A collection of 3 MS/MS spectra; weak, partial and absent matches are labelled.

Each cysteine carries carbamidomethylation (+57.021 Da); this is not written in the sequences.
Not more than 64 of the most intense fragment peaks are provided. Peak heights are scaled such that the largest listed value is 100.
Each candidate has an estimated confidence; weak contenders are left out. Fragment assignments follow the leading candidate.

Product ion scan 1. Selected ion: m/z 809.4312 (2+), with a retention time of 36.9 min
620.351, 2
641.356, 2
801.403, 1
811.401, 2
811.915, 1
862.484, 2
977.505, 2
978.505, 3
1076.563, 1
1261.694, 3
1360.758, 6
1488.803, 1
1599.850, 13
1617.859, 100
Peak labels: 620.351 y5 | 862.484 y7 | 977.505 y8 | 1076.563 y9 | 1261.694 y11 | 1360.758 y12 | 1488.803 y13 | 641.356 b6 | 1617.859 prec | 978.505 y8 iso1
Call: EQVGKVDEIFGQLR (confidence 0.90)
Mods: none | Observed mass: 1616.848 Da | Order not shown by the fragments: G4-K5, E8-I9, F10-R14

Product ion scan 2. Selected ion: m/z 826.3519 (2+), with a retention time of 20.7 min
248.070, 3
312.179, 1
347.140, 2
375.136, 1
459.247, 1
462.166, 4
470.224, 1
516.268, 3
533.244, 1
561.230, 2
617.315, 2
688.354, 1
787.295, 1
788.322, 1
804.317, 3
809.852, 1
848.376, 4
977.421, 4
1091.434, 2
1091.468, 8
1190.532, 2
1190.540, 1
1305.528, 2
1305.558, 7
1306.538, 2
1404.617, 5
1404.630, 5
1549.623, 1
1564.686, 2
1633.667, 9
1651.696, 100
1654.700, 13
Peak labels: 312.179 y2 | 459.247 y3 | 516.268 y4 | 617.315 y5 | 688.354 y6 | 848.376 y7 | 977.421 y8 | 1091.468 y9 | 1190.540 y10 | 1305.558 y11 | 1404.630 y12 | 248.070 b2 | 347.140 b3 | 462.166 b4 | 561.230 b5 | 804.317 b7 | 787.295 b7-NH3 | 1651.696 prec | 375.136 internal CVD
Call: SCVDVNECATGFHR (confidence 0.99)
Mods: only the fixed ones | Observed mass: 1650.689 Da | Order not shown by the fragments: S1-C2, H13-R14

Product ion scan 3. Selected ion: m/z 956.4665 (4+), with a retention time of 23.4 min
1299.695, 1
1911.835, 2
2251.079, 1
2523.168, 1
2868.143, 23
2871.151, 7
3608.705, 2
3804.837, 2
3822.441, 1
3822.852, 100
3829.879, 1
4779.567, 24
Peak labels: 1299.695 y13 | 2251.079 y22 | 3608.705 y36 | 3822.852 prec
Call: TIDLGAAAHYTGDKASPDQNASTHTPQSSAKPSVPSSK (confidence 0.60); or something unlisted (confidence 0.40)
Observed mass: 3821.837 Da

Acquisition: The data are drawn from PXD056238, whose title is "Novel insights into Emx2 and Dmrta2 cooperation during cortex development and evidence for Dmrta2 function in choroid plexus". The sample was obtained from Mus musculus. RIME immunoprecipitation, on-filter (FASP) digestion with trypsin, nanoUHPLC C18 column 75 um x 25 cm, 200 nl/min, timsTOF Pro PASEF acquisition. Digestion of the proteins employed trypsin. Source instrument: timsTOF Pro.